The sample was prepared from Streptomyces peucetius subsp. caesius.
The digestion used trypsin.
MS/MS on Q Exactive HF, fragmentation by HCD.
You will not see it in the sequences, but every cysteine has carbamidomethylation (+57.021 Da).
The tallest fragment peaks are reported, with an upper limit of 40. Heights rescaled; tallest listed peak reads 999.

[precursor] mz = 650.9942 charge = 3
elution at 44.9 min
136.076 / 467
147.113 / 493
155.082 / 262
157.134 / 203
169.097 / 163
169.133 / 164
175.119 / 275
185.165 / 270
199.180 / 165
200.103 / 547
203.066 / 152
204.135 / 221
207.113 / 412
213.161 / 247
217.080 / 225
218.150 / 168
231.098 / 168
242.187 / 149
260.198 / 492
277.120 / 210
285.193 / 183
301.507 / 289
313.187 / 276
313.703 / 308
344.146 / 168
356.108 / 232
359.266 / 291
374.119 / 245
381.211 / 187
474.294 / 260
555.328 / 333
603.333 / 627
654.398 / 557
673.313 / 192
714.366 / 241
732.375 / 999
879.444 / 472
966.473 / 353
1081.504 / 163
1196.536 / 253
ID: AGALKNVTDDSFEEDVLK, probability 0.99
Elemental formula: C84H135N21O32
Theoretical neutral mass: 1949.9582 Da
Precursor mass error: +1.3 ppm
Source protein: Thioredoxin (trxA, A0ABY6I993)
Precursor neutral mass: 1949.961 Da
Residues whose order the peaks leave open: A1-A3, K5-N6
Peak assignments: 147.11 y1 +K, 260.20 y2 +L, 359.27 y3 +V, 474.29 y4 +D, 603.33 y5 +E, 732.38 y6 +E, 879.44 y7 +F, 966.47 y8 +S, 1081.50 y9 +D, 1196.54 y10 +D, 200.10 b3 +AGA, 313.19 b4 +L, 555.33 b6 +KN, 654.40 b7 +V, 242.19 y2-H2O, 714.37 y6-H2O, 285.19 a4, 185.17 VL-CO internal, 203.07 DS internal, 213.16 VL internal, 217.08 TD internal, 277.12 FE internal, 344.15 EDV internal, 356.11 EED-H2O internal, 374.12 EED internal